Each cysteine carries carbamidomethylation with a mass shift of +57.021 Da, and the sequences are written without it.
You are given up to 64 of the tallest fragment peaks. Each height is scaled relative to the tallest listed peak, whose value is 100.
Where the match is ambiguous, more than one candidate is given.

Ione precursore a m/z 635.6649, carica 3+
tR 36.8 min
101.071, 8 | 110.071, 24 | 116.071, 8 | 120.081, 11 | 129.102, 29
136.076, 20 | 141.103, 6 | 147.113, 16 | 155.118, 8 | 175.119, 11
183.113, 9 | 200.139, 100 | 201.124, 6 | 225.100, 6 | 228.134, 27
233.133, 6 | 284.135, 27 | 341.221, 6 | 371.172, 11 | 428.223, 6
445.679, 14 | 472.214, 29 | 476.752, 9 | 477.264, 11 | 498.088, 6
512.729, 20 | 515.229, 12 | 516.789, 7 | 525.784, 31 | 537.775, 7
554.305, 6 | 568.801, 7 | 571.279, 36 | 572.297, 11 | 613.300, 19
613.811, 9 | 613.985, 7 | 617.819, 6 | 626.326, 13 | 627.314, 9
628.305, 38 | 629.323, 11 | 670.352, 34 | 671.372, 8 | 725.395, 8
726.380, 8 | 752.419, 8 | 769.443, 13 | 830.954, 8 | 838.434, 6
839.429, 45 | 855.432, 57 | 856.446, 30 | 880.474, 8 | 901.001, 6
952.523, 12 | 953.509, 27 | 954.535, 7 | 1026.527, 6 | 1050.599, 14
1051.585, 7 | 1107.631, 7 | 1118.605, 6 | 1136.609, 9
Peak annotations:
m/z 284.135: y2
m/z 371.172: y3
m/z 472.214: y4
m/z 571.279: y5
m/z 670.352: y6
m/z 856.446: y8
m/z 953.509: y9
m/z 477.264: y9++
m/z 525.784: y10++
m/z 839.429: y15++
m/z 228.134: b2
m/z 341.221: b3
m/z 855.432: b7
m/z 428.223: b7++
m/z 476.752: b8++
m/z 838.434: y8-H2O
m/z 200.139: a2
m/z 183.113: VT-H2O internal
m/z 201.124: VT internal
m/z 225.100: SH internal
m/z 101.071: imm Q
m/z 110.071: imm H
Call: NILDRQDPPSVVVTSHQ (99%)
Formula: C81H133N25O28
Matched intensity: 55%
Species: Homo sapiens

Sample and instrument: Origin (species): Homo sapiens. The method of fragmentation was HCD.